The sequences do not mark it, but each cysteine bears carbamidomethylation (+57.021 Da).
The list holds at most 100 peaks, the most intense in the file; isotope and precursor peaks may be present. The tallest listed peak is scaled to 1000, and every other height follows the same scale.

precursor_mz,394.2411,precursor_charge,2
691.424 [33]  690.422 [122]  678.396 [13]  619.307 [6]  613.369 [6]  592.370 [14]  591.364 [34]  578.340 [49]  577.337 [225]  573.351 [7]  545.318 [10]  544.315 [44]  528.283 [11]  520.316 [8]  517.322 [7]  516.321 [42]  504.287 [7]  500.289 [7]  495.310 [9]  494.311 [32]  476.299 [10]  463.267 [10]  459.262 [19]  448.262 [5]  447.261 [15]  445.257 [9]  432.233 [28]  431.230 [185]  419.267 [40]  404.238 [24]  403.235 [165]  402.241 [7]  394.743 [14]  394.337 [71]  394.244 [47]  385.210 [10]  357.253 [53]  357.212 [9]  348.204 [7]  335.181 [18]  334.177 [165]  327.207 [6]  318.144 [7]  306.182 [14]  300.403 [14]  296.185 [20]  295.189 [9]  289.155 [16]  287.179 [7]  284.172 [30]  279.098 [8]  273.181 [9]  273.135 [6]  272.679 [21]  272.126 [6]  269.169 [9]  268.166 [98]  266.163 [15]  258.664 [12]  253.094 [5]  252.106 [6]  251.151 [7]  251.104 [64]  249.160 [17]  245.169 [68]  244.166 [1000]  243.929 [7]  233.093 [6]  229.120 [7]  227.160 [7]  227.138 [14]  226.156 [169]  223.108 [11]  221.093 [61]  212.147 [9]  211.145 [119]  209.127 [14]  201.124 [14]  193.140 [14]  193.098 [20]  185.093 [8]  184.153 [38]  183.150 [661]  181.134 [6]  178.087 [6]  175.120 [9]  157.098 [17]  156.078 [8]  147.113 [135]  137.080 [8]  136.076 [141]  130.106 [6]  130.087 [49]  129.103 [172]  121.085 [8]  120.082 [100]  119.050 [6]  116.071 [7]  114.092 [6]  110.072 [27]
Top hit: PIGYIPK
Match probability: 0.99
Modified residues: none; Molecular formula: C39H62N8O9; Monoisotopic mass: 786.4640 Da; Backbone bonds with an ion: 6 of 6; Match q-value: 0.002; Organism: Homo sapiens; Precursor neutral mass: 786.468 Da; Cleavage: one end was not made by the enzyme; Order not shown by the fragments: none
Fragment matches: [(129.103, "y1-H2O"), (130.087, "y1-NH3"), (130.106, "y1-H2O iso1"), (136.076, "imm. Y"), (137.080, "imm. Y iso1"), (147.113, "y1"), (183.150, "a2"), (184.153, "a2 iso1"), (193.098, "int. GY-CO"), (211.145, "b2"), (212.147, "b2 iso1"), (221.093, "int. GY"), (226.156, "y2-H2O"), (227.138, "y2-NH3"), (227.160, "y2-H2O iso1"), (244.166, "y2"), (245.169, "y2 iso1"), (268.166, "b3"), (269.169, "b3 iso1"), (334.177, "int. IGY"), (335.181, "int. IGY iso1"), (357.253, "y3"), (394.244, "precursor^2+"), (394.743, "precursor^2+ iso1"), (403.235, "a4"), (404.238, "a4 iso1"), (431.230, "b4"), (432.233, "b4 iso1"), (447.261, "int. IGYI"), (448.262, "int. IGYI iso1"), (516.321, "a5"), (517.322, "a5 iso1"), (520.316, "y4"), (544.315, "b5"), (545.318, "b5 iso1"), (577.337, "y5"), (578.340, "y5 iso1"), (690.422, "y6"), (691.424, "y6 iso1")]

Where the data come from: Derived from Homo sapiens. Cleaved with trypsin. Fragmentation was carried out by HCD, with Q Exactive as the instrument.